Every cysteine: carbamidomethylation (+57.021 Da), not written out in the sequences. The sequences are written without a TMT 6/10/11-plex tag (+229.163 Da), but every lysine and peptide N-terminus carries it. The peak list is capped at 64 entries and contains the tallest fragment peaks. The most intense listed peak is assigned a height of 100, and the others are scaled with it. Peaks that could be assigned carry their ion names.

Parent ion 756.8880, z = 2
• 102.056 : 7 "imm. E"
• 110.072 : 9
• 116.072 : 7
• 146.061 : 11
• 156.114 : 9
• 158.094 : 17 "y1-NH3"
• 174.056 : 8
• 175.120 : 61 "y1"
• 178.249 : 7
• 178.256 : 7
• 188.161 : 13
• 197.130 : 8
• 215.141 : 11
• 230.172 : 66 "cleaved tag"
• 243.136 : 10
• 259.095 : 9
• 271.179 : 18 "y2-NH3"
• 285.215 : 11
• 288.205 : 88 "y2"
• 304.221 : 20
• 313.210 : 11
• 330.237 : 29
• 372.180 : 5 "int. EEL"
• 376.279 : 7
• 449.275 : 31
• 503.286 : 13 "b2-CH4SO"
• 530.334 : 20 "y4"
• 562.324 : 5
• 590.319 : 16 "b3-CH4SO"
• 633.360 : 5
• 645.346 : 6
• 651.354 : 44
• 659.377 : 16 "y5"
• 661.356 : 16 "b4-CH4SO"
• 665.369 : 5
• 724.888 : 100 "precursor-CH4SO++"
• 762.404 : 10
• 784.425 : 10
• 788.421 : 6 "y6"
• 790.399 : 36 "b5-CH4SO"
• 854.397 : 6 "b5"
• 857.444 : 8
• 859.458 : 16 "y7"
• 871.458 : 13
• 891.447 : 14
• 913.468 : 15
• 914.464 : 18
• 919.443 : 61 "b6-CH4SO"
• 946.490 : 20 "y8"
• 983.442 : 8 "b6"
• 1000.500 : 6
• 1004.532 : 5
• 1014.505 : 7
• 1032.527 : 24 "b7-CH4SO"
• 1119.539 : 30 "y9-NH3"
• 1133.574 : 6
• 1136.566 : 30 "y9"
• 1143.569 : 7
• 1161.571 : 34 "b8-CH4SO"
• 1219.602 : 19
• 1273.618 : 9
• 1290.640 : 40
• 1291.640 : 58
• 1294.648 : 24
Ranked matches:
1. M[Oxidation]W[Trp->Kynurenin]SAEELEIR: fairly high, 90%
Monoisotopic mass: 1511.7493 Da | Mass error: +8.0 ppm | Intensity explained: 57% | Protein: NH(3)-dependent NAD(+) synthetase (nadE, B8FWX5) | Location: 1-10 | Organism: Desulfitobacterium hafniense | Measured neutral mass: 1511.761 Da

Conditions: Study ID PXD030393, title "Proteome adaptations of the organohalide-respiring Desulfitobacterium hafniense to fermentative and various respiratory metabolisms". The material is from Desulfitobacterium hafniense DCB-2. Sample conditions: strain: DCB-2; material: cells; extract: OFF-Gel peptide fraction; fraction: 01. Proteolysis: trypsin. Note that the data were acquired on Orbitrap Fusion Lumos with HCD fragmentation.